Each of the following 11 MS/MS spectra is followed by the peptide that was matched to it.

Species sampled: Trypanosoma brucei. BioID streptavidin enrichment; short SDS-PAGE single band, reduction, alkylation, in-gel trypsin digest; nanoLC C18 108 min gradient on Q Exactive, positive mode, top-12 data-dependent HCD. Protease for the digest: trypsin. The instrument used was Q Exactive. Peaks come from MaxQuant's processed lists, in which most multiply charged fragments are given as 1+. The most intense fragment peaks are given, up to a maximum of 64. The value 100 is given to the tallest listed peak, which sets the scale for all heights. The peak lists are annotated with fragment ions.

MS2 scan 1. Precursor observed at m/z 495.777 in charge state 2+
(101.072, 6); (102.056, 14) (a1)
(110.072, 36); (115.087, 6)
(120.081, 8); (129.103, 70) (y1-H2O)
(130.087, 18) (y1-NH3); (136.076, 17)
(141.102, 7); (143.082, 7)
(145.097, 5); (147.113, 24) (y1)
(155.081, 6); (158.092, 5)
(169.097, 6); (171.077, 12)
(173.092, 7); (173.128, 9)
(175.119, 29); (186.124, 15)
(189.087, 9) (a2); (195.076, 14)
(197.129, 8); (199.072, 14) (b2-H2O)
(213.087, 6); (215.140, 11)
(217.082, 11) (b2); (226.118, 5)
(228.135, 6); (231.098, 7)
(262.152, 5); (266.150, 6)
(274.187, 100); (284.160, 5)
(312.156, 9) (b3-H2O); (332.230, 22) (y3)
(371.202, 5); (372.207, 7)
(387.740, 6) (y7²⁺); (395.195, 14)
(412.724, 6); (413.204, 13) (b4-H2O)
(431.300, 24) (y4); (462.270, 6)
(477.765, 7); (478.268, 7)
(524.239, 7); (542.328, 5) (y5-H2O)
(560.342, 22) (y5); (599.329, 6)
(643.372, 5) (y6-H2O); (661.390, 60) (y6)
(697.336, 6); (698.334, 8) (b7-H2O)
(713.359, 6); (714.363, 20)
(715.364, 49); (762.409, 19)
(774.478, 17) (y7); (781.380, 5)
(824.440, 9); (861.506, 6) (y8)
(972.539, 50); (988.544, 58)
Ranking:
  ESLTEVGKK (99%)
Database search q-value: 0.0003; Observed mass: 989.539 Da

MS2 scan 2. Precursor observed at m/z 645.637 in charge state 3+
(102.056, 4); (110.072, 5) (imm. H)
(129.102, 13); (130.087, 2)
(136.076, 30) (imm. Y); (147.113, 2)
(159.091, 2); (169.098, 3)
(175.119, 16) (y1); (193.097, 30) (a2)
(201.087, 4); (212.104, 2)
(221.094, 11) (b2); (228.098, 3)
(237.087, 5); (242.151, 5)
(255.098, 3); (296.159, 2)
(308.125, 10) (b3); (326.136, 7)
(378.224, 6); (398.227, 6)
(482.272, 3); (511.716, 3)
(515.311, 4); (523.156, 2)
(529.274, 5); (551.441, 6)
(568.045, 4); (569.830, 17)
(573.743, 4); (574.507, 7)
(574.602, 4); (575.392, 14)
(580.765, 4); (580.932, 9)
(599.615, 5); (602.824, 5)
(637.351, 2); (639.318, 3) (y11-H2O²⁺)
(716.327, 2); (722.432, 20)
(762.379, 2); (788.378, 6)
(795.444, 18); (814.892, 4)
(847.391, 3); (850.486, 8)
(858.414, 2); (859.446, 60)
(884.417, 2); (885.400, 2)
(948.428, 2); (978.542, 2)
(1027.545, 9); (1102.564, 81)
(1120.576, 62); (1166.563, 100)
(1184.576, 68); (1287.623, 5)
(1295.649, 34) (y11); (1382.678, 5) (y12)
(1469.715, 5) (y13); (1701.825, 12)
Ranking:
  GYSSASSPNSTNHTQLQR (90%)
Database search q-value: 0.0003; Observed mass: 1933.889 Da

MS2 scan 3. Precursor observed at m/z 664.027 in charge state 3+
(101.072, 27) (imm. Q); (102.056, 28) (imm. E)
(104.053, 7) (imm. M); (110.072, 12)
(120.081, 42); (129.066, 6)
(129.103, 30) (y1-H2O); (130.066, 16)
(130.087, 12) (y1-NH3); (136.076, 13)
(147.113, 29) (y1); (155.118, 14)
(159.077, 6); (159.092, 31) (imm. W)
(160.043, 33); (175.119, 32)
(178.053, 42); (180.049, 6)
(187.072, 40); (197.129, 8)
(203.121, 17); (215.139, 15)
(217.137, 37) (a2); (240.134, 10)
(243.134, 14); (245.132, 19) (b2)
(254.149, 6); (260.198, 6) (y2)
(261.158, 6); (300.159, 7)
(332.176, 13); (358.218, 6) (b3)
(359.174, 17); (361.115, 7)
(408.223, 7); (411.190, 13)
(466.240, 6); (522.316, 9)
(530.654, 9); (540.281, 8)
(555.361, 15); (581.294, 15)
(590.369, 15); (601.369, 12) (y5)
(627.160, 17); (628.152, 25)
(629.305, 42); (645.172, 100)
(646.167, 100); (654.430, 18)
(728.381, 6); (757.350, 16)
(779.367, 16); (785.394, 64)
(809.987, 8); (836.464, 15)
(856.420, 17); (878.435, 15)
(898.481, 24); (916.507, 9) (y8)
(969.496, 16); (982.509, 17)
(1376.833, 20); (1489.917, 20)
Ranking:
  MILWLSGVSSSEVNQVLK (90%)
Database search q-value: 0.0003; Observed mass: 1989.059 Da

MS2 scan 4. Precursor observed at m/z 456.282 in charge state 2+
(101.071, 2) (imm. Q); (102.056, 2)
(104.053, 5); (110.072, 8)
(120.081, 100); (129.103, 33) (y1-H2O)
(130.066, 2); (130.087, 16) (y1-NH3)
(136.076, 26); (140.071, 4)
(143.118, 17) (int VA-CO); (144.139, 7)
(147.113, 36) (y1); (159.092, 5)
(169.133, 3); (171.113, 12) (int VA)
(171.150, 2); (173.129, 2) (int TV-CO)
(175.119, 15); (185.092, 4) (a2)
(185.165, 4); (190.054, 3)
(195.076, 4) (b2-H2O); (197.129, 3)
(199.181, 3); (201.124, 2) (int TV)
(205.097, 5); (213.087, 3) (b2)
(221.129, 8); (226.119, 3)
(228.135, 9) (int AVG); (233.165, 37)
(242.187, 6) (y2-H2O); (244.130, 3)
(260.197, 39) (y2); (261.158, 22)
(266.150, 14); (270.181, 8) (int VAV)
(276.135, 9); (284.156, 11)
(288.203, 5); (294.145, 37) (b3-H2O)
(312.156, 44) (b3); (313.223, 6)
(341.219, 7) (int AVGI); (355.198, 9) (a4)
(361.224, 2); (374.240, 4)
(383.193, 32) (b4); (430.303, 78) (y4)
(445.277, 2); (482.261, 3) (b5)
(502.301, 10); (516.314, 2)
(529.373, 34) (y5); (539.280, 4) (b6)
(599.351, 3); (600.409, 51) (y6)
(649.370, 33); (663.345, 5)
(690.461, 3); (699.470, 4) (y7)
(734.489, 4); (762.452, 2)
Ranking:
  (pyro)-QTVAVGIIK (99%)
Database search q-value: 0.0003; Observed mass: 910.549 Da

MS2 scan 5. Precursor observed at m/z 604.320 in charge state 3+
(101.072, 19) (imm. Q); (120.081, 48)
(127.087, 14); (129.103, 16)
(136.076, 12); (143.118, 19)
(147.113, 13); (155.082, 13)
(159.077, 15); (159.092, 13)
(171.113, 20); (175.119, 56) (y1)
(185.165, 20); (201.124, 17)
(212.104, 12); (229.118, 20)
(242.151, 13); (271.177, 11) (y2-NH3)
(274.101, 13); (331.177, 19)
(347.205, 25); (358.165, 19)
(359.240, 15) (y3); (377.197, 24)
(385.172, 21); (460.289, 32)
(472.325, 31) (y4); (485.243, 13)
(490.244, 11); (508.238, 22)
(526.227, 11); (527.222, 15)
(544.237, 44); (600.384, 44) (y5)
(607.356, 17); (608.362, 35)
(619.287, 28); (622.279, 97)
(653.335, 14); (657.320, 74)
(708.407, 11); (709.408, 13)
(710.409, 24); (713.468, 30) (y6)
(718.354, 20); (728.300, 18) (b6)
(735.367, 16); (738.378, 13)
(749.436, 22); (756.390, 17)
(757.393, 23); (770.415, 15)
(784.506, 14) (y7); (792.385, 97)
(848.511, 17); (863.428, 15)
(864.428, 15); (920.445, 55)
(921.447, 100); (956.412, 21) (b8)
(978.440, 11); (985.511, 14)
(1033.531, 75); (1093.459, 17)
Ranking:
  PINNC(cam)ELDAALQLALR (99%)
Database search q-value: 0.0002; Observed mass: 1809.938 Da

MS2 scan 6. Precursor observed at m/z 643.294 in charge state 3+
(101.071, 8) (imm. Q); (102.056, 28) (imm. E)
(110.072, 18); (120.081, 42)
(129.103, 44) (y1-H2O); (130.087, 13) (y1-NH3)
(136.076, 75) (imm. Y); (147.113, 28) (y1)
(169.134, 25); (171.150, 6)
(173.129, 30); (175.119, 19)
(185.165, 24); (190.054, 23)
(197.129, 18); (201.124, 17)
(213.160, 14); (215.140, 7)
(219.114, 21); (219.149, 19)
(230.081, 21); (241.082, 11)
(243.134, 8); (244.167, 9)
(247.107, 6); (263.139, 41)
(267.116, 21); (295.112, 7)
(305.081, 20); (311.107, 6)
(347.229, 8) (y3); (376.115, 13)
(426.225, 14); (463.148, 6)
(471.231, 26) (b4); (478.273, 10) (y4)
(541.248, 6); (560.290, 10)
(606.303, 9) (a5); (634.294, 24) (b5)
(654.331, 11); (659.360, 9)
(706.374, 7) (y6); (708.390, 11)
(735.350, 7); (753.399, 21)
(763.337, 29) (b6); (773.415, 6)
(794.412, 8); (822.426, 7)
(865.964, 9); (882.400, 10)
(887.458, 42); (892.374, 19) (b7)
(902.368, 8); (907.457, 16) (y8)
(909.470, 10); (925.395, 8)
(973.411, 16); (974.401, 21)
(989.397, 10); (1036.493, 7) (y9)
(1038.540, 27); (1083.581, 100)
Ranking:
  ARQDYEEENSDLMSLK (99%)
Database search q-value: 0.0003; Observed mass: 1926.860 Da

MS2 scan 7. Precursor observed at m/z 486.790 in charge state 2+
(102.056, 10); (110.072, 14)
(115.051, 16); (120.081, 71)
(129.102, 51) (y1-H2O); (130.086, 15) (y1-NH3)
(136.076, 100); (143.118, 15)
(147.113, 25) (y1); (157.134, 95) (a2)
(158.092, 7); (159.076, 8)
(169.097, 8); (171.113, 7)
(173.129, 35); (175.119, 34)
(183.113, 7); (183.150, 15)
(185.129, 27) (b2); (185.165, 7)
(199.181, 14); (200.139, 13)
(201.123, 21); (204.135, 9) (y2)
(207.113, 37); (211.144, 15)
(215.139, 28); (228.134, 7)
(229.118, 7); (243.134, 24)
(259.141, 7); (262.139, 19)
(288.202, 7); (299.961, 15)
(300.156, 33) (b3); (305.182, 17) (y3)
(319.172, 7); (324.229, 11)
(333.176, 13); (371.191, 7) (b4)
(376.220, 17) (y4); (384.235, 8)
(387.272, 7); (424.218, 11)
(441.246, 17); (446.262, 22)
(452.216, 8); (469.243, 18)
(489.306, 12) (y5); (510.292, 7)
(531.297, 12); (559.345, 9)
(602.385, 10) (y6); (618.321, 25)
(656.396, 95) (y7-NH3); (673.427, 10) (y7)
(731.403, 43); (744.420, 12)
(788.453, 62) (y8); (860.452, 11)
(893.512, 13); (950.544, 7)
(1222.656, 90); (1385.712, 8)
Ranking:
  AIDALLATGK (99%)
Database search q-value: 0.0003; Observed mass: 971.565 Da

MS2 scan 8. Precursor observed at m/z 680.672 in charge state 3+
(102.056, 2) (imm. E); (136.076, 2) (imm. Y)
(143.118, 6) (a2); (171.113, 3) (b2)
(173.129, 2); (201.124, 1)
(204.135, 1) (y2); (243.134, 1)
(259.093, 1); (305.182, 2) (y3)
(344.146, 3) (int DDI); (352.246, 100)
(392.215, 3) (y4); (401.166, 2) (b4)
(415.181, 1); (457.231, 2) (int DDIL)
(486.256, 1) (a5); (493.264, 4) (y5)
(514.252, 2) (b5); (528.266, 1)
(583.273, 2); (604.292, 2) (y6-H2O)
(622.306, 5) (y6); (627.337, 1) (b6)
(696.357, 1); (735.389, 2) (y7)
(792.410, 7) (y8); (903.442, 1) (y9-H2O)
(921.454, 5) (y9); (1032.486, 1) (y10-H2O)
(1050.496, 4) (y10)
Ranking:
  AVDDILYSIEEGLETSTGK (99%)
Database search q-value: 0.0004; Observed mass: 2038.994 Da

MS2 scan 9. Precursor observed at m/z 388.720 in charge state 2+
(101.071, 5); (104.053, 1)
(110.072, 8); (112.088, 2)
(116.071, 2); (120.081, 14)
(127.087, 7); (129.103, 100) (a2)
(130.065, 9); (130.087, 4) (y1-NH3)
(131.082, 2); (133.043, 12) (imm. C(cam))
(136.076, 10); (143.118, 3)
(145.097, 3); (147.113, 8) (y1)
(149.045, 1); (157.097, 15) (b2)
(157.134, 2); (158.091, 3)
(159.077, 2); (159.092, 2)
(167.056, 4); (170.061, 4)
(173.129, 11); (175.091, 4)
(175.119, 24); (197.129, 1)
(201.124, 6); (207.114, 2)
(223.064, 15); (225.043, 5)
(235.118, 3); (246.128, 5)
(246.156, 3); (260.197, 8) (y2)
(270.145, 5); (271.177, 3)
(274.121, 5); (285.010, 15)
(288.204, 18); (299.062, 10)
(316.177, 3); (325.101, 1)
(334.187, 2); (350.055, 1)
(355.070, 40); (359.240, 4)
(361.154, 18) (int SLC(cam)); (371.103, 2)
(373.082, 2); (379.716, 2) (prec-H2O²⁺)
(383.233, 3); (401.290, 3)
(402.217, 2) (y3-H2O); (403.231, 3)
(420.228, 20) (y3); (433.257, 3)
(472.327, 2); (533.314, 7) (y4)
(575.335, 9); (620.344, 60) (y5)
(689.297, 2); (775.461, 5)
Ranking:
  GVSLC(cam)LK (99%)
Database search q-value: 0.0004; Observed mass: 775.425 Da

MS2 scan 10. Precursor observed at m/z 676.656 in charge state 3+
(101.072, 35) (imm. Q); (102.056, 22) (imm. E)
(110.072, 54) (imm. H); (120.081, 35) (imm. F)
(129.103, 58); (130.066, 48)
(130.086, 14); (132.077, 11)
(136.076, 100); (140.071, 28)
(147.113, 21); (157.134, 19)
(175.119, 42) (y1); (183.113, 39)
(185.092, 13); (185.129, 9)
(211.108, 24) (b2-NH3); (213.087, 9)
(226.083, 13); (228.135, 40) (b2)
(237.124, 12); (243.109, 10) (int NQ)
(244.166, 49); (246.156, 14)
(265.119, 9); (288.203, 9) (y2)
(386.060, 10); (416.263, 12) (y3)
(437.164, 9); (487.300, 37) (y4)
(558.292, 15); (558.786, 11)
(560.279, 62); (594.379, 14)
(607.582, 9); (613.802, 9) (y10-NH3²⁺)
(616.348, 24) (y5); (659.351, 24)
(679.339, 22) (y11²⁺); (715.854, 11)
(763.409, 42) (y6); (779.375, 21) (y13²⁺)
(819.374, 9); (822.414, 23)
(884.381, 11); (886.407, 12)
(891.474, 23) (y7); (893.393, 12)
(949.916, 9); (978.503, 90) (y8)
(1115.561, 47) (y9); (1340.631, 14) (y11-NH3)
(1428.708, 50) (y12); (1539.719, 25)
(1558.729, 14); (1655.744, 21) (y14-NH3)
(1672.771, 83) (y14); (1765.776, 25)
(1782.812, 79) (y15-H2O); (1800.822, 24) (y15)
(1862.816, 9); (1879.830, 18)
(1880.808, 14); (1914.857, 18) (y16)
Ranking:
  LNQDEANQHSQFEAQLR (99%)
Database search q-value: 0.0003; Observed mass: 2026.946 Da

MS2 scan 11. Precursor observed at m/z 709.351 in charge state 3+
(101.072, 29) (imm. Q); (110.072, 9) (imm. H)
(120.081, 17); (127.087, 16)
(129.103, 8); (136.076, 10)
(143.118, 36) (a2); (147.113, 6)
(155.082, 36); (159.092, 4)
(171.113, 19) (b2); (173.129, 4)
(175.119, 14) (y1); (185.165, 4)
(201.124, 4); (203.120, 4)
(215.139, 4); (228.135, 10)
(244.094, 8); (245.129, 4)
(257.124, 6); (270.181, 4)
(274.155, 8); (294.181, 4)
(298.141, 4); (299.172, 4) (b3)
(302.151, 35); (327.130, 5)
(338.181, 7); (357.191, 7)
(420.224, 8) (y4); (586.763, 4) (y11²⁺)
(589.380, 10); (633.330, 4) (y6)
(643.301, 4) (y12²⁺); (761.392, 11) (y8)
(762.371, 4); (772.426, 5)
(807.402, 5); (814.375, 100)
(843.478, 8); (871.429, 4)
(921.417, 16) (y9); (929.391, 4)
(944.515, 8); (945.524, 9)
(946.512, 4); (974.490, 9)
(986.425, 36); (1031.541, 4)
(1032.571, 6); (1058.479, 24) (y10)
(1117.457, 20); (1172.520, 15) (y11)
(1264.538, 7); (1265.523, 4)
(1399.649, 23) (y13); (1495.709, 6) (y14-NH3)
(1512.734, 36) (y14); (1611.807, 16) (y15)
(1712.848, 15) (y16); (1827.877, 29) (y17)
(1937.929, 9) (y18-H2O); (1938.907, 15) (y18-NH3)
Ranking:
  GLQDTVLNINHC(cam)GANVGSTR (99%)
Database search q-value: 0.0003; Observed mass: 2125.031 Da